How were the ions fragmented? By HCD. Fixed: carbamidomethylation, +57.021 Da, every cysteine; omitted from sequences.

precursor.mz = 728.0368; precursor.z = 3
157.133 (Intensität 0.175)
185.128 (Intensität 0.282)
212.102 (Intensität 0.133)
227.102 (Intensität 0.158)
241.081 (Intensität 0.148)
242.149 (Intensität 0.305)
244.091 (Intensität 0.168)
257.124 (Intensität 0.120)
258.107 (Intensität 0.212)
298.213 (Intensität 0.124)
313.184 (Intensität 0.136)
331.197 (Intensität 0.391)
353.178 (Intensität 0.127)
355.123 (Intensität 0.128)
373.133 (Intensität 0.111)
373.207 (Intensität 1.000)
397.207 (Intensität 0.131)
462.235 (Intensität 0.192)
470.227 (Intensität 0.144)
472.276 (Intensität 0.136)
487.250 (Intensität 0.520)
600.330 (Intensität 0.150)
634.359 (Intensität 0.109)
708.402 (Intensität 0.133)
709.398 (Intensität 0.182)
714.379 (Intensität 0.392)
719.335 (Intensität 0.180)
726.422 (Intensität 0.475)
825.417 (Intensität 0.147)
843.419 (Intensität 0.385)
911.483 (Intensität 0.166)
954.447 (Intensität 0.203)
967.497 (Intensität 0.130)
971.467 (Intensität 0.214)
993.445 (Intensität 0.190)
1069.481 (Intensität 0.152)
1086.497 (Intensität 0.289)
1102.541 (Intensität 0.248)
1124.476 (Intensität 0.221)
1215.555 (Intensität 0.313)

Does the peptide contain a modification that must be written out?
No.

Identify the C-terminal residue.
Residue: lysine (K).

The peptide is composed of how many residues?
19 residues long.

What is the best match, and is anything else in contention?
LALQQTALQEDQENINPEK - very strong, 99%

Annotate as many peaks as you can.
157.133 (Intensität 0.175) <a2>
185.128 (Intensität 0.282) <b2>
212.102 (Intensität 0.133) <int. NP>
227.102 (Intensität 0.158) <int. PE>
241.081 (Intensität 0.148) <?>
242.149 (Intensität 0.305) <int. LQ>
244.091 (Intensität 0.168) <int. DQ>
257.124 (Intensität 0.120) <int. QQ>
258.107 (Intensität 0.212) <int. QE>
298.213 (Intensität 0.124) <b3>
313.184 (Intensität 0.136) <int. ALQ>
331.197 (Intensität 0.391) <?>
353.178 (Intensität 0.127) <?>
355.123 (Intensität 0.128) <int. QED-H2O>
373.133 (Intensität 0.111) <int. QED>
373.207 (Intensität 1.000) <y3>
397.207 (Intensität 0.131) <?>
462.235 (Intensität 0.192) <?>
470.227 (Intensität 0.144) <y4-NH3>
472.276 (Intensität 0.136) <?>
487.250 (Intensität 0.520) <y4>
600.330 (Intensität 0.150) <y5>
634.359 (Intensität 0.109) <?>
708.402 (Intensität 0.133) <b7-H2O>
709.398 (Intensität 0.182) <b7-NH3>
714.379 (Intensität 0.392) <y6>
719.335 (Intensität 0.180) <?>
726.422 (Intensität 0.475) <b7>
825.417 (Intensität 0.147) <y7-H2O>
843.419 (Intensität 0.385) <y7>
911.483 (Intensität 0.166) <?>
954.447 (Intensität 0.203) <y8-NH3>
967.497 (Intensität 0.130) <?>
971.467 (Intensität 0.214) <y8>
993.445 (Intensität 0.190) <?>
1069.481 (Intensität 0.152) <y9-NH3>
1086.497 (Intensität 0.289) <y9>
1102.541 (Intensität 0.248) <?>
1124.476 (Intensität 0.221) <?>
1215.555 (Intensität 0.313) <y10>

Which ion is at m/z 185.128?
The signal at m/z 185.128 is annotated b2: the first 2 residues (LA), charge 1+.